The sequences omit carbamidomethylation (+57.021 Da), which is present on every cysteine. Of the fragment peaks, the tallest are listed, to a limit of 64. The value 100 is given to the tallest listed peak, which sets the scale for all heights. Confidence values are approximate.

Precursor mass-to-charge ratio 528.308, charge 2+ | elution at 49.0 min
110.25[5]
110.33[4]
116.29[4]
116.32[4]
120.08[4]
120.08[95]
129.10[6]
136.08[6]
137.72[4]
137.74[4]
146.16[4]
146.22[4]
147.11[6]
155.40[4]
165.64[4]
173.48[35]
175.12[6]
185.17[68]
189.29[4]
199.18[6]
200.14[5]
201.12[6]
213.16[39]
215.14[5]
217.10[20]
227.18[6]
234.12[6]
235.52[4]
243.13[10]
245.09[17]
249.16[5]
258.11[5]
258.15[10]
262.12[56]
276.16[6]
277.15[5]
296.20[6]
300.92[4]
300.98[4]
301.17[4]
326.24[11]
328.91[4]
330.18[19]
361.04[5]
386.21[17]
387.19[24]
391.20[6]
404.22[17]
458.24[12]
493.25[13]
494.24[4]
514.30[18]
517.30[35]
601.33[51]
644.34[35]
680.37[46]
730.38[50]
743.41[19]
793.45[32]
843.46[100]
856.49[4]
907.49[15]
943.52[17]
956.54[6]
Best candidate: VLLESPIER - 99%
Molecular formula: C47H82N12O15
Monoisotopic mass: 1054.6023 Da
Share of listed intensity explained: 33%
Backbone bonds with an ion: 6 of 8
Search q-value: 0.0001
Protein: Peptidase, M24 family (DVU_1000, Q72DC9)
Measured neutral mass: 1054.601 Da
Annotated peaks:
- y1, 175.12
- a2, 185.17
- b2, 213.16
- y5^2, 301.17
- b3, 326.24
- y4, 514.30
- y5, 601.33
- y6, 730.38
- y7, 843.46
- y8, 956.54
Apparently also in the isolation window: FNIYIQEK (2+), giving y1 147.11, b2 262.12, y2 276.16, y3 404.22, y4 517.30, y5 680.37, y6 793.45, y7 907.49

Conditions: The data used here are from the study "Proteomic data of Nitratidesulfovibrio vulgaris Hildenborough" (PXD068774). Sample source (organism): Nitratidesulfovibrio vulgaris str. Hildenborough. Sample details: strain: Hildenborough DSM 644; material: whole cell pellet; treatment: no sulfamethoxazole; dose: 0 µM; medium: hydrogen, acetate, sulfate; time: day 31, late stationary phase; extract: tryptic digest of crude extract. Enzyme used for proteolysis: trypsin. Acquired on Orbitrap Fusion with HCD.